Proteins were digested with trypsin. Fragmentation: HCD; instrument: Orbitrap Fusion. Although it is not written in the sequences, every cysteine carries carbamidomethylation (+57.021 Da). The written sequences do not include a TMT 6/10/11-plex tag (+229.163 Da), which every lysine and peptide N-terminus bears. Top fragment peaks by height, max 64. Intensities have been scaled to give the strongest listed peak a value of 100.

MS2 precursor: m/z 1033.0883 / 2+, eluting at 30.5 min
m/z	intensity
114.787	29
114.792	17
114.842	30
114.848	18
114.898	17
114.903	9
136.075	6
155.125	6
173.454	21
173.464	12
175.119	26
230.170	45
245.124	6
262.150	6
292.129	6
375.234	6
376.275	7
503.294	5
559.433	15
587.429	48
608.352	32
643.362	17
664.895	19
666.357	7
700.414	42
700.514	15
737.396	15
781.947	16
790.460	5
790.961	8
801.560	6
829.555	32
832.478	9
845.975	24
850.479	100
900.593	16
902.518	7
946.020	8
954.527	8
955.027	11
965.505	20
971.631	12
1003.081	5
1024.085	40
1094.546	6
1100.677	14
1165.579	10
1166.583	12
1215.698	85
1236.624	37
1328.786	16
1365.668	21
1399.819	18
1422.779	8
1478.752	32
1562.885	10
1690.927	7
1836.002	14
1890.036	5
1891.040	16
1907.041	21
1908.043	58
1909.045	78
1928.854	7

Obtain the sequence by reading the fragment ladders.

Precursor neutral mass is 2064.162 Da (m/z 1033.0883, charge state 2+).

y ladder (C-terminus first), start = water + proton (19.018):
y1 175.119: +156.101 = R
y2 262.150: +87.031 = S
y3 375.234: +113.084 = L/I
y4 503.294: +128.060 = Q
y5 666.357: +163.063 = Y
y6 737.396: +71.039 = A
y7 850.479: +113.083 = L/I
y8 965.505: +115.026 = D
y9 1094.546: +129.041 = E
y10 1165.579: +71.033 = A
y11 1236.624: +71.045 = A
y12 1365.668: +129.044 = E
y13 1478.752: +113.084 = L/I
From the last y ion to the whole peptide (MH+): 586.42 = K(+229.16) with the terminal +229.16

b series, reading in from the N-terminus, initial value a proton (1.007):
b1 587.429: +586.422 = K(+229.16) with the terminal +229.16
b2 700.514: +113.085 = L/I
b3 829.555: +129.041 = E
b4 900.593: +71.038 = A
b5 971.631: +71.038 = A
b6 1100.677: +129.046 = E
b7 1215.698: +115.021 = D
b8 1328.786: +113.088 = L/I
b9 1399.819: +71.033 = A
b10 1562.885: +163.066 = Y
b11 1690.927: +128.042 = Q
Remainder from the last b ion to MH+ minus water: 356.23 = residues left unassigned

Record: peptide KLEAAEDIAYQLSR, matched; mass 2064.162 Da, calculated. The steps do not tell L from I, so the letters chosen there are not shown by the ladders.

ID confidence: 0.99
Fragment ions:
m/z 850.479: y7
m/z 1215.698: b7
m/z 587.429: b1
m/z 230.170: cleaved tag
m/z 700.414: b9(2+)
m/z 1024.085: parent-H2O(2+)
m/z 1236.624: y11
m/z 1478.752: y13
m/z 608.352: b7(2+)
m/z 829.555: b3
m/z 175.119: y1
m/z 845.975: b11(2+)
m/z 1365.668: y12
m/z 965.505: y8
m/z 664.895: b8(2+)
m/z 1399.819: b9
m/z 900.593: b4
m/z 781.947: b10(2+)
m/z 1328.786: b8
m/z 700.514: b2
m/z 737.396: y6
m/z 559.433: a1
m/z 1100.677: b6
m/z 1166.583: y10+i
m/z 971.631: b5
m/z 1562.885: b10
m/z 1165.579: y10
m/z 1690.927: b11
m/z 666.357: y5
m/z 902.518: b12(2+)
m/z 801.560: a3
m/z 262.150: y2
m/z 1094.546: y9
m/z 292.129: int. YQ
m/z 375.234: y3
m/z 245.124: y2-NH3
m/z 136.075: imm. Y
m/z 503.294: y4